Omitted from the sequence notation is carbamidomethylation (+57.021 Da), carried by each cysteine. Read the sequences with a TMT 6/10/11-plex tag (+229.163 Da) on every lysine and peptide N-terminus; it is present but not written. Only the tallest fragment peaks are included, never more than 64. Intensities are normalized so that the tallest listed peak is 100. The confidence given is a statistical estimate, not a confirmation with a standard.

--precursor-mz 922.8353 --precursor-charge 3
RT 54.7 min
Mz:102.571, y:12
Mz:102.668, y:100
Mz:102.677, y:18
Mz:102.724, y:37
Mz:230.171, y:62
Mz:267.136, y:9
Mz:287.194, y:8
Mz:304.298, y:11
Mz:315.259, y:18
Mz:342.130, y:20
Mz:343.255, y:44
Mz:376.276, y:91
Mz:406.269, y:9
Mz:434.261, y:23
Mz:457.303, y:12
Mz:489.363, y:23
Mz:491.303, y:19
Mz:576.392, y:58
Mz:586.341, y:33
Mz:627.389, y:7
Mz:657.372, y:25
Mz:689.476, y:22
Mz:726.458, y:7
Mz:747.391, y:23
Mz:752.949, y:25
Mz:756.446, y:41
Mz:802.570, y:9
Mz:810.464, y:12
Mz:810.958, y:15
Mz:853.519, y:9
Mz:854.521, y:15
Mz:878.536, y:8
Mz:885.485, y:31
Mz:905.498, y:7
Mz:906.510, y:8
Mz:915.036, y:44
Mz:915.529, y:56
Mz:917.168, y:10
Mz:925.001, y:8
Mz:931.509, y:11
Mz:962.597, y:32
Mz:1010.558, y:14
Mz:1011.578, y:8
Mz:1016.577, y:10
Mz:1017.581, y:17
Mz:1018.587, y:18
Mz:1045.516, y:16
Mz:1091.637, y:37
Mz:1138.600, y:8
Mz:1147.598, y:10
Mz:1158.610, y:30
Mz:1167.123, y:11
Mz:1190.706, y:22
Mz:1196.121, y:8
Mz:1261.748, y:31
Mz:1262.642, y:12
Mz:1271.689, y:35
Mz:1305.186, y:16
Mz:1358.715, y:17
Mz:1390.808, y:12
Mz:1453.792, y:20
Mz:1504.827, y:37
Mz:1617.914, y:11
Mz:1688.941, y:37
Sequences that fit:
1. GFPTDATLDDIKEWLDDK | probable, 90%
Theoretical neutral mass: 2765.4732 Da | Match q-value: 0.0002
Peaks accounted for: 376.276 [y1] | 230.171 [intact tag] | 1158.610 [y16-NH3^2] | 752.949 [y8^2] | 747.391 [b5] | 434.261 [b2] | 491.303 [y2] | 810.958 [y9^2 iso1] | 1010.558 [y13^2] | 1262.642 [b10] | 810.464 [y9^2] | 931.509 [b13^2] | 1167.123 [y16^2] | 917.168 [parent-NH3^3] | 1147.598 [b9] | 406.269 [a2] | 1138.600 [b16^2] | 1196.121 [b17^2] | 287.194 [b1] | 905.498 [y5]

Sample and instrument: The biological material was derived from Rattus norvegicus. Conditions of this sample: material: adenohypophysis; multiplexed conditions: negative control and GnRH (gonadorelin) treated. Proteins were cut into peptides with trypsin. Spectra were recorded on Q Exactive HF using HCD fragmentation.